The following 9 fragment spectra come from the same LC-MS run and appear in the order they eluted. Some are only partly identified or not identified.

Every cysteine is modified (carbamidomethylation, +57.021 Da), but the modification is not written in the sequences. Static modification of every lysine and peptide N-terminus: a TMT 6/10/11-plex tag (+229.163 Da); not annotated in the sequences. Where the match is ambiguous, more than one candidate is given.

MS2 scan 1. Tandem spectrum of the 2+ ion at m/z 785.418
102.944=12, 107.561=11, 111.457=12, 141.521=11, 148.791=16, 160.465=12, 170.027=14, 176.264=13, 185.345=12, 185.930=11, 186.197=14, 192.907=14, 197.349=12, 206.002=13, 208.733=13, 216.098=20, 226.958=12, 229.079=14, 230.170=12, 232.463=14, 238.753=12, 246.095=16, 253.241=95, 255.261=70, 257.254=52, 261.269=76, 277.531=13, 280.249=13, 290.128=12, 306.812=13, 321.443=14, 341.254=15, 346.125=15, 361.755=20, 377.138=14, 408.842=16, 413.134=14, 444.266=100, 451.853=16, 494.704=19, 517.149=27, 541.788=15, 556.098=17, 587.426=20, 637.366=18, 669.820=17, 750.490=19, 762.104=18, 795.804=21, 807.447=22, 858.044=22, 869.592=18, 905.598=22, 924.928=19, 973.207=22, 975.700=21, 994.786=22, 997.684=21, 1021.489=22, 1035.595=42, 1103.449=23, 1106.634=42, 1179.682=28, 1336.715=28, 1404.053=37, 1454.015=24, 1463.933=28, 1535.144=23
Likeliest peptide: unknown
Measured neutral mass: 1568.821 Da

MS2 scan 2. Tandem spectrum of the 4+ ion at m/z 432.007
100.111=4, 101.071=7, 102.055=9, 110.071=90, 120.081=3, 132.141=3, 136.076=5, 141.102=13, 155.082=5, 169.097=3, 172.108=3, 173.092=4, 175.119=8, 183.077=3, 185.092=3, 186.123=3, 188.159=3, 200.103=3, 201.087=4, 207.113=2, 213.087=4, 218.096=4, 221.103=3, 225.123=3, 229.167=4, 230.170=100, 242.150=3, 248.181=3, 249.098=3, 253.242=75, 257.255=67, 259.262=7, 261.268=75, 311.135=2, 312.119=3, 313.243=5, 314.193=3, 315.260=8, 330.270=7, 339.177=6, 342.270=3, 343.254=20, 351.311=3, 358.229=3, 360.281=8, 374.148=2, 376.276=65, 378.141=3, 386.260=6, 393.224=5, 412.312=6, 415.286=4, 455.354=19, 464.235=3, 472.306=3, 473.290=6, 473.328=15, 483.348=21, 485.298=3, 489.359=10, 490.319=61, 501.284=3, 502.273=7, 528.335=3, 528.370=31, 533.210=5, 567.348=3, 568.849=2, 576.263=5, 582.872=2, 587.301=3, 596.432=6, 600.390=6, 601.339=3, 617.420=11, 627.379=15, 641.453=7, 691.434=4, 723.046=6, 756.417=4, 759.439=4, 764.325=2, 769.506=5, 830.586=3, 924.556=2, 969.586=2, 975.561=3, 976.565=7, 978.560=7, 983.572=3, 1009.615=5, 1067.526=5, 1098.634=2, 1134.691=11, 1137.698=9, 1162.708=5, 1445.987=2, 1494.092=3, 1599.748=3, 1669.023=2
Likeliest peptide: QQRNVRSHNK
Est. probability: 60%
Not ruled out: something else, 40%
Measured neutral mass: 1723.999 Da
Annotated peaks:
| m/z | ion |
|---|---|
| 101.071 | immonium Q |
| 110.071 | immonium H |
| 230.170 | intact tag |
| 314.193 | y3++ |
| 358.229 | b1+ |
| 376.276 | y1+ |
| 472.306 | y2-H2O+ |
| 473.290 | y2-NH3+ |
| 485.298 | y6++ |
| 490.319 | y2+ |
| 627.379 | y3+ |
| 969.586 | y6+ |
| 1098.634 | b7+ |

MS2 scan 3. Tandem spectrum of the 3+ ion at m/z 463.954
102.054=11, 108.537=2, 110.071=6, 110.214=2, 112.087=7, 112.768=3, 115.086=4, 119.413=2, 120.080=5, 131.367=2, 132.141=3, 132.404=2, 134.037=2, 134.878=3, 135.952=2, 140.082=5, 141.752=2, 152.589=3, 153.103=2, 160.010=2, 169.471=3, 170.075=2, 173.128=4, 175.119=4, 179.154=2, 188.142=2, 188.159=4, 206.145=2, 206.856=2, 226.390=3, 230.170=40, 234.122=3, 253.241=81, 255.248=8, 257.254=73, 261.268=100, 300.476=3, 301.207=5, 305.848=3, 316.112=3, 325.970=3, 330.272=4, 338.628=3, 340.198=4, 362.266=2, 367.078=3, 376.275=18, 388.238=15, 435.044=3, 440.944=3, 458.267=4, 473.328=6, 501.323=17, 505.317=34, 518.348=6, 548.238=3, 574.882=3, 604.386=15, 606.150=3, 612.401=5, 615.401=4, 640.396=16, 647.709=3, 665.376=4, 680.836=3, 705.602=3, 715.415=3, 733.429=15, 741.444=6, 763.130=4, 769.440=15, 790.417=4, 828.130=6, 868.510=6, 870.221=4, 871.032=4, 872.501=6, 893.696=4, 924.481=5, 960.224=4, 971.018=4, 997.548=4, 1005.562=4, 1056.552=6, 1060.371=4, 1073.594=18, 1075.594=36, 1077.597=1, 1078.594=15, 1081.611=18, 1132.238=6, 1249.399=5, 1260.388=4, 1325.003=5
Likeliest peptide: ASLREVEK
Est. probability: 98%
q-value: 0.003
Source protein: Rootletin (MGAL_10B030738, A0A8B6DTX0)
Measured neutral mass: 1388.840 Da
Annotated peaks:
| m/z | ion |
|---|---|
| 102.054 | immonium E |
| 112.087 | immonium R-NH3 |
| 230.170 | intact tag |
| 301.207 | b1+ |
| 376.275 | y1+ |
| 388.238 | b2+ |
| 473.328 | a3+ |
| 501.323 | b3+ |
| 505.317 | y2+ |
| 604.386 | y3+ |
| 640.396 | b4-NH3+ |
| 715.415 | y4-H2O+ |
| 733.429 | y4+ |
| 769.440 | b5-NH3+ |
| 868.510 | b6-NH3+ |
| 872.501 | y5-NH3+ |
| 997.548 | b7-NH3+ |

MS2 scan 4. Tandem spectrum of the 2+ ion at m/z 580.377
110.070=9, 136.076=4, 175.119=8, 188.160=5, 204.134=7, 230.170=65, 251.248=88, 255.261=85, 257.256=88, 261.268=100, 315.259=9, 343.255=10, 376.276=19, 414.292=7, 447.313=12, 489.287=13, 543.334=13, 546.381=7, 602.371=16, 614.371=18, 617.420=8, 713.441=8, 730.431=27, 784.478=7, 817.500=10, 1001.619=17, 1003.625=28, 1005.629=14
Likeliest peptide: LAEAVAK
Est. probability: 90%
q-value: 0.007
Measured neutral mass: 1158.739 Da
Annotated peaks:
| m/z | ion |
|---|---|
| 230.170 | intact tag |
| 315.259 | a1+ |
| 343.255 | b1+ |
| 376.276 | y1+ |
| 414.292 | b2+ |
| 447.313 | y2+ |
| 543.334 | b3+ |
| 546.381 | y3+ |
| 614.371 | b4+ |
| 617.420 | y4+ |
| 713.441 | b5+ |
| 784.478 | b6+ |
| 817.500 | y6+ |

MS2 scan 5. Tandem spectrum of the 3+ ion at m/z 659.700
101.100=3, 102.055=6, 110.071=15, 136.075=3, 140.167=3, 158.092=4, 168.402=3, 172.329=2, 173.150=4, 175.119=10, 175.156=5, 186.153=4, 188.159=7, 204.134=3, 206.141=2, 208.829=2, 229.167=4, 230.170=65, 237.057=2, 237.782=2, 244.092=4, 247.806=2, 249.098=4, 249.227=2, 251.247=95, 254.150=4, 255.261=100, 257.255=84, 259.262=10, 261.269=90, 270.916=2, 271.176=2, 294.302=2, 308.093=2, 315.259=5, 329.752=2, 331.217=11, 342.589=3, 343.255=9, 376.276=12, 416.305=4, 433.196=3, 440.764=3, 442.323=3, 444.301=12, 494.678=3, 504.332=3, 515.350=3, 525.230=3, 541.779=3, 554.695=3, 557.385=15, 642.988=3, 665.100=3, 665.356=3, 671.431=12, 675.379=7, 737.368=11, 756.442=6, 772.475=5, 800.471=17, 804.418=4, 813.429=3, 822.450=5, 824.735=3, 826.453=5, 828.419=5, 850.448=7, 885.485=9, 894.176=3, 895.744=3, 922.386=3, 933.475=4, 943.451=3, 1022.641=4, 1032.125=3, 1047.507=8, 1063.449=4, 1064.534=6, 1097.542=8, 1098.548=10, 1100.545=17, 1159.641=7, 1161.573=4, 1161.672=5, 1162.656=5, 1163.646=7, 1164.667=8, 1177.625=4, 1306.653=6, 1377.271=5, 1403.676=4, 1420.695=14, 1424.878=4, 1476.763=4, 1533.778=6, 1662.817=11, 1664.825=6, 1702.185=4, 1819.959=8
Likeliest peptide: TIINEINEECRK
Est. probability: 98%
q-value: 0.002
Source protein: Uncharacterized protein (MGAL_10B026829, A0A8B6HMS4)
Measured neutral mass: 1976.078 Da
Annotated peaks:
| m/z | ion |
|---|---|
| 102.055 | immonium E |
| 230.170 | intact tag |
| 331.217 | b1+ |
| 376.276 | y1+ |
| 416.305 | a2+ |
| 444.301 | b2+ |
| 515.350 | y2-NH3+ |
| 557.385 | b3+ |
| 671.431 | b4+ |
| 675.379 | y3-NH3+ |
| 772.475 | a5+ |
| 800.471 | b5+ |
| 804.418 | y4-NH3+ |
| 933.475 | y5-NH3+ |
| 1047.507 | y6-NH3+ |
| 1064.534 | y6+ |
| 1177.625 | y7+ |
| 1306.653 | y8+ |
| 1403.676 | y9-NH3+ |
| 1420.695 | y9+ |
| 1533.778 | y10+ |

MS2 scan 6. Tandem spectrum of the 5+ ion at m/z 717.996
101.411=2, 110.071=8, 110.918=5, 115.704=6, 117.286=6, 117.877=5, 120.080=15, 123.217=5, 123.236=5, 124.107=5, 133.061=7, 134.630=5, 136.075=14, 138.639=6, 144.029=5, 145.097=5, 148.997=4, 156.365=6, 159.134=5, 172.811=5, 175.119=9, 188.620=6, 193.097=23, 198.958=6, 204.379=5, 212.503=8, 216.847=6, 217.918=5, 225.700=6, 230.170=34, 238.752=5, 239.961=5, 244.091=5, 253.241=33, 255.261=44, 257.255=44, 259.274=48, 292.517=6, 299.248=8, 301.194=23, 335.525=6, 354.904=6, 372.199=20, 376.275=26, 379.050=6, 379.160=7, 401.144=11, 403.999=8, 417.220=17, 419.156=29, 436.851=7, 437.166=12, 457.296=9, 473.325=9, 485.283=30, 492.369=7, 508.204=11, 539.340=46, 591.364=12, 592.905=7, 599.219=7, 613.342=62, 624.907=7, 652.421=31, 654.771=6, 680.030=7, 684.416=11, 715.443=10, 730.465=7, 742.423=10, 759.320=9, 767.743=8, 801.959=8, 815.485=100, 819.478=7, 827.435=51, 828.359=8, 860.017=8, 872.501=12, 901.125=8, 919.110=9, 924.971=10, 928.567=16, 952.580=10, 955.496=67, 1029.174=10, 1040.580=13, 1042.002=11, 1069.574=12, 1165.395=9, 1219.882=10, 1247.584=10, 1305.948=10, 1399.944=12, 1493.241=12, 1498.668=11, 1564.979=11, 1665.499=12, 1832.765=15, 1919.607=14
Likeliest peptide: none found
Measured neutral mass: 3584.944 Da

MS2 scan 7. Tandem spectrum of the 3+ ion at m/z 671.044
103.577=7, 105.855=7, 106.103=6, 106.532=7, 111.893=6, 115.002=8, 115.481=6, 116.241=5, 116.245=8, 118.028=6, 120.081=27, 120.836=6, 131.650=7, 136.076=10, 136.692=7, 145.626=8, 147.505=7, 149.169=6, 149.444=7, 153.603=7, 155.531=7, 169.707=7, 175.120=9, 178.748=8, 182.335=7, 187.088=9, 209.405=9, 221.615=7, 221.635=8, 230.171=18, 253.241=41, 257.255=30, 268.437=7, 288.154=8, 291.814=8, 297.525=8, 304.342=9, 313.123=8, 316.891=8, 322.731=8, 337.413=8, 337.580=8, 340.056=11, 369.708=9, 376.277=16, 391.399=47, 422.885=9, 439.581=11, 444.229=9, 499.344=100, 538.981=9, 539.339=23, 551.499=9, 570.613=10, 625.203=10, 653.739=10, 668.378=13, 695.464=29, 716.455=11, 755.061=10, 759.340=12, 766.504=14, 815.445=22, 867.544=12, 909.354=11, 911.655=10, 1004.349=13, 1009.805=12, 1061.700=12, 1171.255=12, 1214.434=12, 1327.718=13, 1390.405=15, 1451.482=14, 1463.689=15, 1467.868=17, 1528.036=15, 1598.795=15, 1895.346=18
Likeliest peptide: GLVPVATEAEFEYK
Est. probability: 99%
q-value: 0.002
Source protein: Oxysterol-binding protein (MGAL_10B001417, A0A8B6HSA2)
Measured neutral mass: 2010.110 Da
Annotated peaks:
| m/z | ion |
|---|---|
| 120.081 | immonium F |
| 136.076 | immonium Y |
| 230.171 | intact tag |
| 376.277 | y1+ |
| 499.344 | b3+ |
| 539.339 | y2+ |
| 668.378 | y3+ |
| 695.464 | b5+ |
| 766.504 | b6+ |
| 815.445 | y4+ |
| 867.544 | b7+ |

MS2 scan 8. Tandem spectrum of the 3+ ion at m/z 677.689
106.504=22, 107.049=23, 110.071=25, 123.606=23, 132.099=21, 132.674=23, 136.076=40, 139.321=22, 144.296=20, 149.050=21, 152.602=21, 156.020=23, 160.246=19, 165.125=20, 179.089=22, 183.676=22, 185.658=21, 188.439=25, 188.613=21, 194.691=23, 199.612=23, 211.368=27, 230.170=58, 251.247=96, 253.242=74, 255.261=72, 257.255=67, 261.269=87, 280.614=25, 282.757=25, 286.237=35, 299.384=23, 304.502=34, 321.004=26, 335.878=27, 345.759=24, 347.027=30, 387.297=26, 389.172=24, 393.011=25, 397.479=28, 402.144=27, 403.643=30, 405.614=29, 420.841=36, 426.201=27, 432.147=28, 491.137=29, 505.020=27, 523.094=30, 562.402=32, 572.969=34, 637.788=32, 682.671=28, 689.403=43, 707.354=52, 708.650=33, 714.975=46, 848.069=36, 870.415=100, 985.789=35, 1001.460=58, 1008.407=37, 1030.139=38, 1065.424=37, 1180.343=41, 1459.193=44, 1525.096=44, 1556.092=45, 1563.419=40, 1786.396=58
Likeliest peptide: SFGDAYMLVEPSEK
Est. probability: 55%
Not ruled out: something else, 45%
Measured neutral mass: 2030.045 Da
Annotated peaks:
| m/z | ion |
|---|---|
| 136.076 | immonium Y |
| 230.170 | intact tag |
| 689.403 | y4+ |
| 707.354 | b5+ |
| 870.415 | b6+ |
| 1001.460 | b7+ |

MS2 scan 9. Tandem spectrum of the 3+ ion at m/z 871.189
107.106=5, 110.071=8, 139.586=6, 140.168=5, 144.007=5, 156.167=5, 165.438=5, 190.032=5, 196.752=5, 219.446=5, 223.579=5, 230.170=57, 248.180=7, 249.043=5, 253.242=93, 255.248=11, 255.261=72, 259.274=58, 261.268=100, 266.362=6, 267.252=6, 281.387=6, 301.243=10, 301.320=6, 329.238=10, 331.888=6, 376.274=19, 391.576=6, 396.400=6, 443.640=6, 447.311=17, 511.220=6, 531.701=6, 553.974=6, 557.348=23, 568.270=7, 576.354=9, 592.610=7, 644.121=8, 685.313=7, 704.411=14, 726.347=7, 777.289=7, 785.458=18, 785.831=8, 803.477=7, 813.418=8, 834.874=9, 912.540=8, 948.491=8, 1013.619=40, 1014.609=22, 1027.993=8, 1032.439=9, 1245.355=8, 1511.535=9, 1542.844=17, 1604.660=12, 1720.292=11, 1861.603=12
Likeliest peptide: VIDVELKDVEPLVQEAK
Est. probability: 99%
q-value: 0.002
Source protein: Cytoplasmic dynein 2 heavy chain 1 (MGAL_10B034164, A0A8B6GUP3)
Measured neutral mass: 2610.545 Da
Annotated peaks:
| m/z | ion |
|---|---|
| 230.170 | intact tag |
| 301.243 | a1+ |
| 329.238 | b1+ |
| 376.274 | y1+ |
| 447.311 | y2+ |
| 557.348 | b3+ |
| 576.354 | y3+ |
| 704.411 | y4+ |
| 785.458 | b5+ |
| 803.477 | y5+ |
| 1013.619 | y7+ |

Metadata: Species: Mytilus galloprovincialis. Sample details: run type: fraction series; material: gills; mixed conditions: control, solvent control (acetone) and TDCPP 10 µg/L at 7 and 28 days; extract: high pH reversed-phase peptide fraction; fraction: fraction 4. Protease: trypsin. The mass spectrometer was LTQ Orbitrap Elite.